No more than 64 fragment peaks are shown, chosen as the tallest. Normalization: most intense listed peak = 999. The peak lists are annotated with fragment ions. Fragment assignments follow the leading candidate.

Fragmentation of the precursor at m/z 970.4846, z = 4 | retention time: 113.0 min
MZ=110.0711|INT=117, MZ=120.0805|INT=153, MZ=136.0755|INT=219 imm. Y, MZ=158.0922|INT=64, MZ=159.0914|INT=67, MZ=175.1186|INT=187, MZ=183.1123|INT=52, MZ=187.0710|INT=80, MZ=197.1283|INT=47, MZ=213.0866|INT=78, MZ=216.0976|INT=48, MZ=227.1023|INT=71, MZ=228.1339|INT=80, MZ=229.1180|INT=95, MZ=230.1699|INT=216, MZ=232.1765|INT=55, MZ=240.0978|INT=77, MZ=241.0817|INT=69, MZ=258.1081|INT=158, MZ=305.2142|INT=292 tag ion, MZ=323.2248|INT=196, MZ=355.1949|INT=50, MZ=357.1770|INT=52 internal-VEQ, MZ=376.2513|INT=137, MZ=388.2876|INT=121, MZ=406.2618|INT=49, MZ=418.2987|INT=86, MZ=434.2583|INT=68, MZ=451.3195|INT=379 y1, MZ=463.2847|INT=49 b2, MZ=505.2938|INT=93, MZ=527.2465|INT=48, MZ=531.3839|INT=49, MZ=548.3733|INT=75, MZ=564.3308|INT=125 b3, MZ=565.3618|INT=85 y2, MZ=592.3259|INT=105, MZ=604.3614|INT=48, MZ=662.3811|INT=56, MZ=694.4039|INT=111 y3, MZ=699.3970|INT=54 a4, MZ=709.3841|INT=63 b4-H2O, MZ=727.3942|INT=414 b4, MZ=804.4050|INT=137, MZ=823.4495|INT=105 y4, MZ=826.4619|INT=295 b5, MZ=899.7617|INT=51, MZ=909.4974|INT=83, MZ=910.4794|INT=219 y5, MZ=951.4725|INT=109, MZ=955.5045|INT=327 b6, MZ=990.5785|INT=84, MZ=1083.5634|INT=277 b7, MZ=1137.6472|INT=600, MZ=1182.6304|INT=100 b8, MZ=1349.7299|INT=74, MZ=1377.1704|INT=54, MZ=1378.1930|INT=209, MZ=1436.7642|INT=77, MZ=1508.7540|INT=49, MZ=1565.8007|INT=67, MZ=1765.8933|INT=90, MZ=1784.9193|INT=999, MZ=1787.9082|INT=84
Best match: [TMTpro]-GTTYVEQVQEELGELDETSQVETVSEENK[TMTpro]
Confidence: high
Close rivals: nothing close
Modifications: a TMTpro tag on the N-terminus and a TMTpro tag on K29
Elemental formula: C152[13C]14H266N36[15N]4O65
Precursor mass error: +0.1 ppm
Intensity explained: 36%
Organism: Mus musculus
Residues the ladder does not order: G1-T2, Q9-V24

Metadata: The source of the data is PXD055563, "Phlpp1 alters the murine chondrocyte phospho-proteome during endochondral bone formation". The sample was sourced from Mus musculus. Sample details: material: chondrocytes; extract: total protein (unenriched); fraction: 08. The peptides come from proteins digested with trypsin. The mass spectrometer used for acquisition was Orbitrap Fusion Lumos.